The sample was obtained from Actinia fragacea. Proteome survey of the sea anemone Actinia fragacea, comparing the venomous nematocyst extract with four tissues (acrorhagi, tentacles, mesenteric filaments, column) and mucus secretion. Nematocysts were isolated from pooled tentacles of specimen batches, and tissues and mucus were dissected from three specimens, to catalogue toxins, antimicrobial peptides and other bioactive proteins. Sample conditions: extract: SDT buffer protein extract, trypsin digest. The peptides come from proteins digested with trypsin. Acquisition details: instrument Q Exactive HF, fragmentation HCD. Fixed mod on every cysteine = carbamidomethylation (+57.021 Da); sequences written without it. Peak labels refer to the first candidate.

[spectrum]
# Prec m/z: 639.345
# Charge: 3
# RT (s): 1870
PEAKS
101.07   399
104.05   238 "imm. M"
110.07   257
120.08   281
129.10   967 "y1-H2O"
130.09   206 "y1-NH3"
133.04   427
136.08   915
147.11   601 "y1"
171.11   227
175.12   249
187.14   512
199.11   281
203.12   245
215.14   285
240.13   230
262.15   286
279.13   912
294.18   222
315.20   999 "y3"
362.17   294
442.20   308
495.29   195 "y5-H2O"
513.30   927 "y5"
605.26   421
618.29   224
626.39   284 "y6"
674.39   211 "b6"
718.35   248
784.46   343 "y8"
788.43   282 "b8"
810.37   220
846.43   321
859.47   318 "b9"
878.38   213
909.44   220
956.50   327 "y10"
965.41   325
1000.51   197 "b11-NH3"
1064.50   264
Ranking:
1) KVIM[Oxidation]SVGGATGDGTLPTPAK	probable, 90%
Chemical formula: C82H142N22O28S
Monoisotopic mass: 1915.0085 Da
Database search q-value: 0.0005